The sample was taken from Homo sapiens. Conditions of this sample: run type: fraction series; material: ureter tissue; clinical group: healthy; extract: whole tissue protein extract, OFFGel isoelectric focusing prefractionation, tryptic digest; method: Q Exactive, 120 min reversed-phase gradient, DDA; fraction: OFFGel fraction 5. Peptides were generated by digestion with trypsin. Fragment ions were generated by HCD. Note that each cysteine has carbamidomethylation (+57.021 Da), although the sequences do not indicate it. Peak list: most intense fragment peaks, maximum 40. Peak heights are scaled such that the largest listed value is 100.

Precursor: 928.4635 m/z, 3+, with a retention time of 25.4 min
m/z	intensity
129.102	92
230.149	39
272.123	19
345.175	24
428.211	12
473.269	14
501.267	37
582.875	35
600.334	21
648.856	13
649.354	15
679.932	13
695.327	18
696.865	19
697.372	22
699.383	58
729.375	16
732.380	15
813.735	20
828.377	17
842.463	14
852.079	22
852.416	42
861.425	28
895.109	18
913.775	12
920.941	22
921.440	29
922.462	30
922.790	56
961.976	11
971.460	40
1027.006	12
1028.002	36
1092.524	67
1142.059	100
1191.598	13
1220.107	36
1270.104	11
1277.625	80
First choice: TKDGVVEITGKHEERQDEHGYISR
Confidence: confident, 99%
Calculated mass: 2782.3634 Da
Precursor error: +1.9 ppm
Share of listed intensity explained: 72%
Backbone bonds with an ion: 12 of 23
Protein match: Heat shock protein beta-1 (HSPB1, P04792)
Residues: 113-136
Peak assignments:
ion	m/z
y6	732.380
y7	861.425
y11²⁺	695.327
y13²⁺	828.377
y15²⁺	920.941
y16²⁺	971.460
y17²⁺	1028.002
y18²⁺	1092.524
y19²⁺	1142.059
y20²⁺	1191.598
y21²⁺	1220.107
y21³⁺	813.735
y22²⁺	1277.625
y22³⁺	852.079
b2	230.149
b3	345.175
b5	501.267
b6	600.334
b7	729.375
b8	842.463
b17²⁺	961.976
a5	473.269
precursor-H2O³⁺	922.462
precursor-NH3³⁺	922.790
internal-DGV	272.123
y22³⁺ 13C	852.416
y15²⁺ 13C	921.440